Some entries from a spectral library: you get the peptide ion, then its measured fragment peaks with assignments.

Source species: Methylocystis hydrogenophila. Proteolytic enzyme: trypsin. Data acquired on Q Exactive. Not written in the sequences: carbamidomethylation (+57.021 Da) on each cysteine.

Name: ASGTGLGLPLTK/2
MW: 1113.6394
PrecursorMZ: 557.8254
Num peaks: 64
84.081 113 Imm-K-NH3
86.097 860 Imm-L/I
110.072 98
113.071 55
120.081 107
129.102 150 y1-H2O
130.086 76 y1-NH3
131.082 173 a2
136.076 55
141.066 81 b2-H2O
143.118 43
147.113 139 y1
157.134 172
159.076 300 b2
171.113 44
175.119 71
183.149 999
185.128 69
185.165 63
187.071 191
187.108 46
198.087 114 b3-H2O
201.123 42
204.134 158
211.144 937
213.159 40
215.139 77
243.133 131
248.161 111 y2
288.203 120
300.156 97
303.202 42
310.212 152
312.192 52 internal PLT
360.224 107
429.196 50
431.262 75
458.297 390 y4
469.242 41 b6-H2O
469.786 76 y10-H2O^2
472.212 44
494.225 46
513.305 47 y11-H2O^2
514.244 70
536.261 88
548.815 60
584.266 42
587.340 260
589.331 143
628.403 355 y6
686.409 121
704.357 126
712.378 49
741.486 80 y7
787.394 43
798.509 230 y8
805.405 436
815.453 119
899.556 50 y9
904.472 434
928.540 44
929.509 55
956.578 87 y10
1017.558 150
Confidence: very high, 99%